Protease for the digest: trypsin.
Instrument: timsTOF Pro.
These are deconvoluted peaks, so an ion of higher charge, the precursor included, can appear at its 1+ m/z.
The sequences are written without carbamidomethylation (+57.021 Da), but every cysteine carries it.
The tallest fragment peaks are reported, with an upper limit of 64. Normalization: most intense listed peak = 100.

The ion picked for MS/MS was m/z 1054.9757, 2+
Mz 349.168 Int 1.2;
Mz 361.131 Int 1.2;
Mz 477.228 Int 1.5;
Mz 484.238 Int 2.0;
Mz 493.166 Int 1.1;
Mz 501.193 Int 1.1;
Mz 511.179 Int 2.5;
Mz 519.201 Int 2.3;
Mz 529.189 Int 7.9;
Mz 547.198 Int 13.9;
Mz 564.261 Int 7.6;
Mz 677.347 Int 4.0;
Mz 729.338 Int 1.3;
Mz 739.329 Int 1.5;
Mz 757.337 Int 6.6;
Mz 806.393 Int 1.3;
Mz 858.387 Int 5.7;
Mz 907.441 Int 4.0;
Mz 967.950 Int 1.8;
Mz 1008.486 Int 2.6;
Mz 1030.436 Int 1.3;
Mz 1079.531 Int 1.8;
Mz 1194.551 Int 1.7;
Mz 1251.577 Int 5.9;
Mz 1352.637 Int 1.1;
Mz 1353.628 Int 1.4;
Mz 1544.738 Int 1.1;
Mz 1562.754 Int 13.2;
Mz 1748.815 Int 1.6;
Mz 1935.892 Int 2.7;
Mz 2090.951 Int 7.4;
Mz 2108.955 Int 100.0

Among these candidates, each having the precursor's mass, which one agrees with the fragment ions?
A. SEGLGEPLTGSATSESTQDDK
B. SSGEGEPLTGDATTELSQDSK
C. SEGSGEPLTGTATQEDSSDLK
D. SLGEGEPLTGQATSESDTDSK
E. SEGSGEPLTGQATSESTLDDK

(B)

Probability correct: 99%
What each peak is:
y(3) 349.17
b(4) 361.13
y(4) 477.23
PLTGD internal 484.24
a(6) 519.20
b(6)-H2O 529.19
b(6) 547.20
y(5) 564.26
y(6) 677.35
a(8) 729.34
b(8)-H2O 739.33
b(8) 757.34
y(7) 806.39
b(9) 858.39
y(8) 907.44
y(19) 2+ 967.95
y(9) 1008.49
b(11) 1030.44
y(10) 1079.53
y(11) 1194.55
y(12) 1251.58
y(13) 1352.64
y(15)-H2O 1544.74
y(15) 1562.75
y(17) 1748.82
prec 2108.96